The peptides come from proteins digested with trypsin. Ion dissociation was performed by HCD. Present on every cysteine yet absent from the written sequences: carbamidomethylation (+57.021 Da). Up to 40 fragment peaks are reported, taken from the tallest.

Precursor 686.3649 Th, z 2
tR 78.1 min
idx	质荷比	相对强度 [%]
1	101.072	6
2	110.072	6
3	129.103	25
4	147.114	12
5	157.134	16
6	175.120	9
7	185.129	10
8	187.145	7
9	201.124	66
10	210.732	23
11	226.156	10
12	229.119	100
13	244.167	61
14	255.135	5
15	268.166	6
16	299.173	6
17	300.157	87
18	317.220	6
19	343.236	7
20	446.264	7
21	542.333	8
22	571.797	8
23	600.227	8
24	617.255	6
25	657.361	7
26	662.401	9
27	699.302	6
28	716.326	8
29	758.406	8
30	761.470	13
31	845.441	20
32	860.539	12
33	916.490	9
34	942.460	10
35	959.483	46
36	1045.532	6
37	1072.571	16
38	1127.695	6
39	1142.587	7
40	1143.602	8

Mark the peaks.
b2 (229.119); b3 (300.157); a2 (201.124); y2 (244.167); y10 (959.483); y1-H2O (129.103); y9 (845.441); internal LA-CO (157.134); y11 (1072.571); y1 (147.114); y10-NH3 (942.460); y2-H2O (226.156); internal LA (185.129); y6 (542.333); y12 (1143.602); y8 (758.406); y7 (657.361); y3 (343.236); internal AIN (299.173); internal AVP (268.166)

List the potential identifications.
- DLAINSTDGAAVPK, 99%

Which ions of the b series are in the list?
b2 and b3.

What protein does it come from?
FI03684p (CG10512-RA, B5RIN9), residues 203 to 216 (other genes whose proteins hold it: 2).

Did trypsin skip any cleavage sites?
It has none.

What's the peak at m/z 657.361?
m/z 657.361 is labelled y7, which refers to the last 7 residues (DGAAVPK), charge 1+.